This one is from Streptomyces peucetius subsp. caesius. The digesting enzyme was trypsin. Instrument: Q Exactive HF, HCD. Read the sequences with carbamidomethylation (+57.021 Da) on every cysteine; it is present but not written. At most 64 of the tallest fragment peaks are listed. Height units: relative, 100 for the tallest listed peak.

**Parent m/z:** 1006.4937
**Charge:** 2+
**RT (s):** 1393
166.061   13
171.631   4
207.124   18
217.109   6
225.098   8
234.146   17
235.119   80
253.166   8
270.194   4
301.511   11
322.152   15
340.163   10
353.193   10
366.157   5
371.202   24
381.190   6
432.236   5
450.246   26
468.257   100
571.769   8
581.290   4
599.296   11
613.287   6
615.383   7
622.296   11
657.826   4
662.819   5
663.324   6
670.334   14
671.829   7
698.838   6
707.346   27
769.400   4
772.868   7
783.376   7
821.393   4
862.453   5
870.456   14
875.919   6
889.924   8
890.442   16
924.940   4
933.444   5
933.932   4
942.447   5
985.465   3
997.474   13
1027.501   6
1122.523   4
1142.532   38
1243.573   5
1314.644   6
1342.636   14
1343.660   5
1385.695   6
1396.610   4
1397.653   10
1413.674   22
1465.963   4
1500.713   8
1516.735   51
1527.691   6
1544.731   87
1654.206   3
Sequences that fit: {"LRNANSAYHDTVAMPHSK": "99%"}
Chemical formula: C85H134N28O27S | Monoisotopic mass: 2010.9694 Da | Mass error: +1.7 ppm | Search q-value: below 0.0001 | Precursor neutral mass: 2010.973 Da | Residues the ladder does not order: L1-R2, N3-Y8
Ion assignments:
y4	468.257
b14	1544.731
internal-PH	235.119
a14	1516.735
b10	1142.532
b13++	707.346
y4-H2O	450.246
y3	371.202
b13	1413.674
internal-PH-CO	207.124
y2	234.146
b8	890.442
internal-PHS	322.152
b12	1342.636
y6	670.334
y8	870.456
precursor-H2O++	997.474
b11++	622.296
y5	599.296
y3-H2O	353.193
b2-NH3	253.166
b10++	571.769
internal-HS	225.098
b16++	889.924
b12++	671.829
b14++	772.868
b11-H2O++	613.287
b13-NH3++	698.838
b9	1027.501
a13	1385.695
b12-NH3++	663.324
b14-NH3	1527.691
a8	862.453
b11	1243.573
internal-MPH	366.157
b12-H2O++	662.819
b17++	933.444
y5-H2O	581.290
b2	270.194
y7	769.400
b17-NH3++	924.940
b15++	821.393
y10	1122.523
y9	985.465